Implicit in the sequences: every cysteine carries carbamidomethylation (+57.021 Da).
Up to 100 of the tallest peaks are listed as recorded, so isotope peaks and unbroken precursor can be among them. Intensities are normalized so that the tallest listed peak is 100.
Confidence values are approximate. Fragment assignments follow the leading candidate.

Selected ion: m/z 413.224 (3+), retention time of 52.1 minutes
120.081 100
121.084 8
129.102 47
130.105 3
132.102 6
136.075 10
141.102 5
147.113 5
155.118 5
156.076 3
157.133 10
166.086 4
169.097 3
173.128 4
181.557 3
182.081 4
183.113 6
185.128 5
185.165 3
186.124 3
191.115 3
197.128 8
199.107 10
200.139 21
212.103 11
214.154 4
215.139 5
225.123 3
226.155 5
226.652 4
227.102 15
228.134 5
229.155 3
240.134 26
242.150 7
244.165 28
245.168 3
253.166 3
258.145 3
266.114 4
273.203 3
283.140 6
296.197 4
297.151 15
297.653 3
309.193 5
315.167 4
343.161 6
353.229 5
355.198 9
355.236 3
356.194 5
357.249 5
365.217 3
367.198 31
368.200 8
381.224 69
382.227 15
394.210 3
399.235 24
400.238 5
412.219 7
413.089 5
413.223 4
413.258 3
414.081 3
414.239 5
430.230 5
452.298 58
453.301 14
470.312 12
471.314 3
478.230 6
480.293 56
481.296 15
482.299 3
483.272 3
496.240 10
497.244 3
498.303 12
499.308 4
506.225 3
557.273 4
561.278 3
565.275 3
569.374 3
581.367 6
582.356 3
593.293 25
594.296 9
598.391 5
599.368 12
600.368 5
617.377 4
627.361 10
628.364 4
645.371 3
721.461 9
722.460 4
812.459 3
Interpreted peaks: 120.081 is immonium F | 121.084 is immonium F 13C | 136.075 is immonium Y | 182.081 is y1 | 186.124 is int(KG) | 191.115 is b3-H2O²⁺ | 199.107 is int(PE-CO) | 215.139 is a2 | 225.123 is b2-H2O | 227.102 is int(PE) | 240.134 is int(EK-H2O) | 258.145 is int(EK) | 297.151 is y5²⁺ | 297.653 is y5²⁺ 13C | 315.167 is int(EKG) | 355.198 is int(PEK) | 367.198 is y3 | 368.200 is y3 13C | 381.224 is b3-H2O | 382.227 is b3-H2O 13C | 399.235 is b3 | 400.238 is b3 13C | 412.219 is int(PEKG) | 413.223 is precursor³⁺ | 470.312 is a4 | 471.314 is a4 13C | 478.230 is y4-H2O | 480.293 is b4-H2O | 481.296 is b4-H2O 13C | 482.299 is b4-H2O 13C2 | 496.240 is y4 | 497.244 is y4 13C | 498.303 is b4 | 499.308 is b4 13C | 593.293 is y5 | 594.296 is y5 13C | 617.377 is a5 | 627.361 is b5-H2O | 628.364 is b5-H2O 13C | 645.371 is b5
Match: EIRVFPEKGY (confidence 0.99)
Elemental formula: C58H88N14O16 | Matched intensity: 58% | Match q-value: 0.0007 | Source protein: Nucleolysin TIAR (TIAL1, Q01085) | Protein's organism: Homo sapiens | Neutral mass: 1236.650 Da | Residues the ladder does not order: E1-R3, K8-G9

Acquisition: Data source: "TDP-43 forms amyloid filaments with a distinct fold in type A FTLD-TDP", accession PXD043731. Sample from Homo sapiens. Proteolytic enzyme: chymotrypsin. The peptide ions were fragmented by HCD; the mass spectrometer was Orbitrap Eclipse.